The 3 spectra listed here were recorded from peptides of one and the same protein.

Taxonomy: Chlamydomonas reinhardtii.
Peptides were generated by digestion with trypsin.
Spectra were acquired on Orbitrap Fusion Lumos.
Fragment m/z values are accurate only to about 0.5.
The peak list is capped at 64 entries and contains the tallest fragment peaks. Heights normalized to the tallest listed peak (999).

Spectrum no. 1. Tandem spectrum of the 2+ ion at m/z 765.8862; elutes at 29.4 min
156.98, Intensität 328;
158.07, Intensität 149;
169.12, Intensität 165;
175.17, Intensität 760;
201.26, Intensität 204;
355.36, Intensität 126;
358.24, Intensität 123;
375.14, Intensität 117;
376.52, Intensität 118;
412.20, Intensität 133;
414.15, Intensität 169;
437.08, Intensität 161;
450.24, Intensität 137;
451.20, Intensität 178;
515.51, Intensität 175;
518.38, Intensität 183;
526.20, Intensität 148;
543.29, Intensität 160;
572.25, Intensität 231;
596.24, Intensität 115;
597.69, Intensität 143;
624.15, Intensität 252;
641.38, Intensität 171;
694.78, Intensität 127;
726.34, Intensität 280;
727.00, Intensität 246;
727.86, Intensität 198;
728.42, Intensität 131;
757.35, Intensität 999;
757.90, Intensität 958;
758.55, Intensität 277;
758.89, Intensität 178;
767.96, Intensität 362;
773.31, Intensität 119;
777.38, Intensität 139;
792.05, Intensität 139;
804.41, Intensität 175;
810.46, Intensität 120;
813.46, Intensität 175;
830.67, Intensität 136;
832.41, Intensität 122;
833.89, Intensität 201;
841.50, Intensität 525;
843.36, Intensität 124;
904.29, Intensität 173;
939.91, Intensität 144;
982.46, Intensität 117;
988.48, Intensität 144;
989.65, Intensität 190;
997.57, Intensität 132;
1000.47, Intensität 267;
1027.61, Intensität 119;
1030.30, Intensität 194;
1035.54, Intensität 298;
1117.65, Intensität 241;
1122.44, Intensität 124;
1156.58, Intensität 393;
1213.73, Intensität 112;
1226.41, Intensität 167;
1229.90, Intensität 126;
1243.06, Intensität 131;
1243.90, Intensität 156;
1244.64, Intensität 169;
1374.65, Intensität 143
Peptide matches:
1. RGAEELANWESLR (high)
Identified fragments: 175.17 y1, 358.24 y3-NH3, 375.14 y3, 414.15 b4, 526.20 b5-NH3, 543.29 b5, 757.35 p-H2O²⁺, 804.41 y6, 813.46 a8, 841.50 b8, 988.48 y8, 1027.61 b9, 1117.65 y9, 1156.58 b10, 1374.65 y12

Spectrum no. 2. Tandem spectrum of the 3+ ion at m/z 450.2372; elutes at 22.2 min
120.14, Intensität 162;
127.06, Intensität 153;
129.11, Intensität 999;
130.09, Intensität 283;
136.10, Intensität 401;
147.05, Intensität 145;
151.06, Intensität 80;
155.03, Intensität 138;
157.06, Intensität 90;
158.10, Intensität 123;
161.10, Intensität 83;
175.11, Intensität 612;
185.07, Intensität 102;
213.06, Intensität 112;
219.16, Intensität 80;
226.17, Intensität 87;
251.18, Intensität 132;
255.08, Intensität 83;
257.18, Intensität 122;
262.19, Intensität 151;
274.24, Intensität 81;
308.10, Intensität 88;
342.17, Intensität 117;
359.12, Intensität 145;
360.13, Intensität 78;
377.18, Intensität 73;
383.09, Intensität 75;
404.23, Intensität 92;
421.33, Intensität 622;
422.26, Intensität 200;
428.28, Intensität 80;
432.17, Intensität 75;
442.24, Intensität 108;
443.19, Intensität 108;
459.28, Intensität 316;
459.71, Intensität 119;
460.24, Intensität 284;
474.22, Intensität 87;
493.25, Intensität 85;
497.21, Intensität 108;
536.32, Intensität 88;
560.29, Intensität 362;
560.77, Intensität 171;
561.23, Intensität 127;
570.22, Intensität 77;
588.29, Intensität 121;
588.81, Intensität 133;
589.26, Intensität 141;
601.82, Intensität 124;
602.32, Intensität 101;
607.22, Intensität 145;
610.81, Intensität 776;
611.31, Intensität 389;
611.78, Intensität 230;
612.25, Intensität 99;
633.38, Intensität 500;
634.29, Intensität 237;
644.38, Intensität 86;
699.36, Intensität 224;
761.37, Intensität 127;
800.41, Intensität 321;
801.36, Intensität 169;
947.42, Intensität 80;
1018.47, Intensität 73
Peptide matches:
1. KTSDRQPDFVR (high)
Identified fragments: 120.14 Imm-F, 157.06 y1-H2O, 158.10 y1-NH3, 175.11 y1, 213.06 b2-NH3, 257.18 y2-NH3, 274.24 y2, 404.23 y3-NH3 or a4, 421.33 y3, 422.26 y3 13C, 432.17 b4, 459.28 y7²⁺, 536.32 y4, 560.29 y9²⁺, 570.22 b5-H2O, 588.29 b5 or b10²⁺, 610.81 y10²⁺, 633.38 y5, 634.29 y5 13C, 761.37 y6

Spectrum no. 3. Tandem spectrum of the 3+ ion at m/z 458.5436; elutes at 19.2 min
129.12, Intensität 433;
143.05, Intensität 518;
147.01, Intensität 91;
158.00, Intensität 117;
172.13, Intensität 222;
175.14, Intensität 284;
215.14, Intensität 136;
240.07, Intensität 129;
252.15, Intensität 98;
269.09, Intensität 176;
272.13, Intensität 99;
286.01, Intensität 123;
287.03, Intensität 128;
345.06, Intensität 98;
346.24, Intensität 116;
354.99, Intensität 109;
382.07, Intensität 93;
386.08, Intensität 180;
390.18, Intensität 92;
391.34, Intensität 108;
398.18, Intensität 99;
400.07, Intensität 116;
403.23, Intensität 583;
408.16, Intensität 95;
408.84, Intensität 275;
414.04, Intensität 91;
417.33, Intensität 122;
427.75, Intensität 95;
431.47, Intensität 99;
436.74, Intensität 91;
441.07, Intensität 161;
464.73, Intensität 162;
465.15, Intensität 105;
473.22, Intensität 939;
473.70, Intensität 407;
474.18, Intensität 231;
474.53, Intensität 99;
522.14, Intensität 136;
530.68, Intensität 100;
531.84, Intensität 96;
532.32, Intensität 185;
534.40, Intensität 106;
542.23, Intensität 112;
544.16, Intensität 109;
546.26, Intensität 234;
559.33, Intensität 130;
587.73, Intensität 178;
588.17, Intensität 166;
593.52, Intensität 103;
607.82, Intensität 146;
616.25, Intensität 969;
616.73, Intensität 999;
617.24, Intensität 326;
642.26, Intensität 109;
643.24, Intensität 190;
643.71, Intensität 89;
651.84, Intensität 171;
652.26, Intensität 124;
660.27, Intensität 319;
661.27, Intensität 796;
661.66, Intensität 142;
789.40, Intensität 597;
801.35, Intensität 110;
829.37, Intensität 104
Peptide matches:
1. AAGGGDERQEGGGGR (high)
Identified fragments: 143.05 b2, 172.13 a3, 175.14 y1, 215.14 y2-NH3 or b6²⁺, 272.13 y3-NH3, 346.24 y4, 403.23 y5, 408.84 y8²⁺, 473.22 y9²⁺, 530.68 y10²⁺, 532.32 y6, 559.33 y11²⁺, 587.73 y12²⁺, 616.73 y13²⁺, 651.84 y14²⁺, 660.27 y7

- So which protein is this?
  38 kDa RNA-binding protein (RB38, Q6EMK7).

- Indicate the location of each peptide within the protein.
  KTSDRQPDFVR (158-168), AAGGGDERQEGGGGR (210-224), RGAEELANWESLR (225-237).

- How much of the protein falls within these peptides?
  The protein has 382 residues and they cover 39 of them (10%).